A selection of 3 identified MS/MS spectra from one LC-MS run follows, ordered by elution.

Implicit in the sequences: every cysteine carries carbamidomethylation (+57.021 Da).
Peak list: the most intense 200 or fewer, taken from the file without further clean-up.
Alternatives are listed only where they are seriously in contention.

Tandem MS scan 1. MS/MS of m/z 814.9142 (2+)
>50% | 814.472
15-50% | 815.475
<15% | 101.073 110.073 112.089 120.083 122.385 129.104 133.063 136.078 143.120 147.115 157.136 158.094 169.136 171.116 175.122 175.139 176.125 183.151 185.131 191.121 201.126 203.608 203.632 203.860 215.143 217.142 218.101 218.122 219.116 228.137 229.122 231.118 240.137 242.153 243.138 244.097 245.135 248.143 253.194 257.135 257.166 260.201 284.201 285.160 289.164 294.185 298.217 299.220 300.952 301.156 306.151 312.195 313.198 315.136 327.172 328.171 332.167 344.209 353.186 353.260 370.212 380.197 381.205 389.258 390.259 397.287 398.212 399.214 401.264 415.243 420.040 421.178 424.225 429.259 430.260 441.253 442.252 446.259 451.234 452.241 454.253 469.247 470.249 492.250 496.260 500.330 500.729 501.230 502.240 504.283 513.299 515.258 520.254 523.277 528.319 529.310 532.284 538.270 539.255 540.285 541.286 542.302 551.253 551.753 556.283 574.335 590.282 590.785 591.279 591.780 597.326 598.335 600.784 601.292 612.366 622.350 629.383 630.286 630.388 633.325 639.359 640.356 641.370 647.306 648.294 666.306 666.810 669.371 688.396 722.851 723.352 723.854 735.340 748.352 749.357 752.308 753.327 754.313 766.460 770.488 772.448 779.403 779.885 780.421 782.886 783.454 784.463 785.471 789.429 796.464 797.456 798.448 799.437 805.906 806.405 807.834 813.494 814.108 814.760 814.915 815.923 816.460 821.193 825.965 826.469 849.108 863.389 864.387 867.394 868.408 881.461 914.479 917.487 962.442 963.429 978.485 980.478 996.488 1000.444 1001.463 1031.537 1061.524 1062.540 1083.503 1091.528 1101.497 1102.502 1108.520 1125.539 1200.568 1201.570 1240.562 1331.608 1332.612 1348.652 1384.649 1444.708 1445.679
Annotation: 175.12 y1+, 389.26 y3+, 504.28 y4+, 633.33 y5+, 748.35 y6+, 863.39 y7+, 1000.44 y8+, 500.73 y8++, 1101.50 y9+, 551.25 y9++, 1200.57 y10+, 600.78 y10++, 1331.61 y11+, 666.31 y11++, 1444.71 y12+, 722.85 y12++, 779.40 y13++, 185.13 b2+, 298.22 b3+, 429.26 b4+, 629.38 b6+, 881.46 b8+, 996.49 b9+, 1125.54 b10+, 1240.56 b11+, 158.09 y1-NH3+, 978.49 b9-H2O+, 157.14 a2+, 401.26 a4+, 805.91 p-H2O++, 814.92 p++, 201.13 VT internal, 215.14 LT internal, 217.14 LM-CO internal, 229.12 DL internal, 231.12 MV internal, 245.14 LM internal, 332.17 MVT internal, 110.07 imm H, 112.09 imm R-NH3, 176.13 y1+ isotope, 299.22 b3+ isotope, 390.26 y3+ isotope, 430.26 b4+ isotope, 501.23 y8++ isotope, 551.75 y9++ isotope, 666.81 y11++ isotope, 723.35 y12++ isotope, 723.85 y12++ 2nd isotope, 749.36 y6+ isotope, 806.41 p-H2O++ isotope, 864.39 y7+ isotope, 1102.50 y9+ isotope, 1201.57 y10+ isotope, 1332.61 y11+ isotope
Interpretation: AILMVTHDDEDLTR
Probability correct: 99%
Intensity explained: 12% | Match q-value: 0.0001

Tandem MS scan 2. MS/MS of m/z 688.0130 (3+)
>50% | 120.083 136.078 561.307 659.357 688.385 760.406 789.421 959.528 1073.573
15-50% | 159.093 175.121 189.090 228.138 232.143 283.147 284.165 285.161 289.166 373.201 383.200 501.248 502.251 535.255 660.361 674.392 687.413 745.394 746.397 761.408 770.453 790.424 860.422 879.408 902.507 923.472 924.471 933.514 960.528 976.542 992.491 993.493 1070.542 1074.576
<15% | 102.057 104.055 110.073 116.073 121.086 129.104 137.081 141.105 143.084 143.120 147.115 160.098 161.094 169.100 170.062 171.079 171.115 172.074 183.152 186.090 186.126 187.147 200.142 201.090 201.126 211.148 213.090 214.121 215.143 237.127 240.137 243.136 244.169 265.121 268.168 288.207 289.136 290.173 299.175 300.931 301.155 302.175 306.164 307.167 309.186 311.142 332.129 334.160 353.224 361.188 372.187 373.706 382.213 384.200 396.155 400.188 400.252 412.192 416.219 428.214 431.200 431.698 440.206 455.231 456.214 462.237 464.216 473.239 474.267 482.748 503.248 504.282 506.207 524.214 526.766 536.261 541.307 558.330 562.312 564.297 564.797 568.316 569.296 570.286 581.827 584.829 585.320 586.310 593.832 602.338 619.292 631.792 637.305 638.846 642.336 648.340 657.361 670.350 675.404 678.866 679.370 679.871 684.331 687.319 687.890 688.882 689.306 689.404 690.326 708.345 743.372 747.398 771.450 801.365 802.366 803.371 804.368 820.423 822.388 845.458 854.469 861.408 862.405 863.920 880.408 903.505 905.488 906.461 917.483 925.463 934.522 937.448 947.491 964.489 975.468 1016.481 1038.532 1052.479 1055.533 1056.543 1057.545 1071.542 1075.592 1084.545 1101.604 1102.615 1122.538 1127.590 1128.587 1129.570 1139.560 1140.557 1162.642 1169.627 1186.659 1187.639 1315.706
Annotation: 175.12 y1+, 232.14 y2+, 361.19 y3+, 474.27 y4+, 602.34 y5+, 659.36 y6+, 760.41 y7+, 923.47 y8+, 462.24 y8++, 1070.54 y9+, 396.16 b3+, 524.21 b4+, 637.31 b5+, 708.35 b6+, 822.39 b7+, 879.41 b8+, 440.21 b8++, 992.49 b9+, 1139.56 b10+, 570.29 b10++, 642.34 y6-NH3+, 743.37 y7-NH3+, 372.19 y7-NH3++, 526.77 y9-H2O++, 506.21 b4-H2O+, 619.29 b5-H2O+, 690.33 b6-H2O+, 861.41 b8-H2O+, 431.20 b8-H2O++, 975.47 b9-NH3+, 1122.54 b10-NH3+, 102.06 a1+, 285.16 NGL internal, 299.18 IAN internal, 412.19 FYT internal, 110.07 imm H, 120.08 imm F, 136.08 imm Y, 121.09 imm F isotope, 137.08 imm Y isotope, 431.70 b8-H2O++ isotope, 660.36 y6+ isotope, 761.41 y7+ isotope, 862.41 b8-H2O+ isotope, 880.41 b8+ isotope, 924.47 y8+ isotope, 993.49 b9+ isotope, 1071.54 y9+ isotope, 1140.56 b10+ isotope
Interpretation: EEHQIANGLFYTGQLEGR
Probability correct: 99%
Intensity explained: 31% | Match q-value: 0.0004

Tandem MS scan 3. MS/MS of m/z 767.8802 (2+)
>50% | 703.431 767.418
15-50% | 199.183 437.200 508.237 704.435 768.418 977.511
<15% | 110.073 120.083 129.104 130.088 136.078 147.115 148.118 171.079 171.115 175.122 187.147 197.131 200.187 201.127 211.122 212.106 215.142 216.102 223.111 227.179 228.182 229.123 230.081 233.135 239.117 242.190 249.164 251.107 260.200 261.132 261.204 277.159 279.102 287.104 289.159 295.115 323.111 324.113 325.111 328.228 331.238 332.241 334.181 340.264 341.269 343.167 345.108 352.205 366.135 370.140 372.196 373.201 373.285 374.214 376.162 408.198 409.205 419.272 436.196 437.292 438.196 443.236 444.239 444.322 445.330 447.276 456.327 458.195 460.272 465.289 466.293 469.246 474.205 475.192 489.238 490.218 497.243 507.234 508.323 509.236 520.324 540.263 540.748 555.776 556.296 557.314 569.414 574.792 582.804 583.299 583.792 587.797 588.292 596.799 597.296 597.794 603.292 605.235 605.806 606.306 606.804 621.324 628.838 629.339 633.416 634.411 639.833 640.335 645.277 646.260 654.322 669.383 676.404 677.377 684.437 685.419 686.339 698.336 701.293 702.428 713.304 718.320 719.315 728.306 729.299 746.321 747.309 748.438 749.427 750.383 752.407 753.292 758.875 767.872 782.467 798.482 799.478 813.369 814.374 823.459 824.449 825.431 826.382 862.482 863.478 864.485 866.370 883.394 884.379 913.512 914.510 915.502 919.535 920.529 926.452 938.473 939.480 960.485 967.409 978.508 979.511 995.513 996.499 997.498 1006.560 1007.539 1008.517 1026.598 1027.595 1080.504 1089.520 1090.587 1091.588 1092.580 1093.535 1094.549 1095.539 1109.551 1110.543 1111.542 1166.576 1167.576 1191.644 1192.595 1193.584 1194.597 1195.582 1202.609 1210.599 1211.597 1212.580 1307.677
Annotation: 175.12 y1+, 556.30 y4+, 669.38 y5+, 782.47 y6+, 919.54 y7+, 460.27 y7++, 1006.56 y8+, 628.84 y10++, 279.10 b2+, 366.14 b3+, 753.29 b6+, 251.11 a2+, 758.88 p-H2O++, 110.07 imm H, 120.08 imm F, 136.08 imm Y, 629.34 y10++ isotope
Interpretation: YDSYSHLLAYFR
Probability correct: 90%
Intensity explained: 6% | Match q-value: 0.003
Further peaks fit a co-eluting peptide: LGYIYLDTGAMYR (2+, m/z 768.39): 171.12 b2+, 334.18 b3+, 540.26 y4+, 698.34 y6+, 813.37 y7+, 926.45 y8+, 1089.52 y9+, 1202.61 y10+

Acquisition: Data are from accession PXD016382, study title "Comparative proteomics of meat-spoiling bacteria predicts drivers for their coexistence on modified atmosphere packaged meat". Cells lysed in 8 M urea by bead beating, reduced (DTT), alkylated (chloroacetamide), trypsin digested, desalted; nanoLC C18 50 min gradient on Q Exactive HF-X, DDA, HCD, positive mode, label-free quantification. Conditions of this sample: material: bacterial cells; medium: meat simulation medium; time: exponential growth phase. The digesting enzyme was trypsin. The fragmentation method was HCD, and the measurements were made on Q Exactive HF-X.